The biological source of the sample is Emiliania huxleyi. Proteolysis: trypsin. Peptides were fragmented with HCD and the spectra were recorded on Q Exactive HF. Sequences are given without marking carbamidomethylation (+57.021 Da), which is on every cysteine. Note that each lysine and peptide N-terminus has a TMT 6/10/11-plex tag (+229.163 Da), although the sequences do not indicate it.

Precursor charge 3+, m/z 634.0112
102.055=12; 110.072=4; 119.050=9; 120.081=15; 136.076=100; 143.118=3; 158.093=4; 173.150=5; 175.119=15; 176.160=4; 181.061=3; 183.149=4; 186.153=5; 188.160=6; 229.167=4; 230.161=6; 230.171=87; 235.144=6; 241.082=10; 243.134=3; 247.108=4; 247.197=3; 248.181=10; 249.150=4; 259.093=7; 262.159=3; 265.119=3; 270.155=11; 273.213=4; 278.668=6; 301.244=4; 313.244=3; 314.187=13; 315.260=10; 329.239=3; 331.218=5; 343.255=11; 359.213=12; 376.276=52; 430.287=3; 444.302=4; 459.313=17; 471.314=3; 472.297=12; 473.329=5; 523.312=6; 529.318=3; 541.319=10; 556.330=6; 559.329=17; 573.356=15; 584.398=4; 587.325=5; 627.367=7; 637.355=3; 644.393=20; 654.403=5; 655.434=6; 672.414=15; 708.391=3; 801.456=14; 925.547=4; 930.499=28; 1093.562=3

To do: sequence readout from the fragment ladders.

Precursor record: m/z 634.0112 | charge 3+ | neutral mass 1899.012 Da.

y-ion ladder, read starting at the C-terminus, from H2O plus a proton (19.018):
y1 376.276: +357.258 = K(+229.16)
y2 523.312: +147.036 = M(+15.99)
y3 637.355: +114.043 = N
y4 708.391: +71.036 = A
From the end of the y ladder to the whole peptide (MH+): 1191.63 = unidentified residues

b ladder from the N-terminus, baseline proton = 1.007:
b1 359.213: +358.206 = E with the terminal +229.16
b2 472.297: +113.084 = L/I
b3 559.329: +87.032 = S
b4 672.414: +113.085 = L/I
b5 801.456: +129.042 = E
b6 930.499: +129.043 = E
b7 1093.562: +163.063 = Y

Between the cleavages of b 1093.562 and y 708.391, by the precursor mass: 99.07 = V

Peptide: EISLEEYVANM(ox)K | calculated mass: 1899.007 Da. The masses do not tell L from I, so that choice is not read from the ladders.

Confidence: secure
Ion assignments:
136.076  imm(Y)
230.171  whole tag
376.276  y1
930.499  b6
644.393  y4-CH4SO
559.329  b3
459.313  y2-CH4SO
573.356  y3-CH4SO
672.414  b4
801.456  b5
359.213  b1
472.297  b2
102.055  imm(E)
241.082  int EE-H2O
541.319  b3-H2O
259.093  int EE
523.312  y2
230.161  y2-CH4SO^2+
654.403  b4-H2O
331.218  a1
444.302  a2
243.134  int LE
637.355  y3
1093.562  b7
708.391  y4
262.159  y2^2+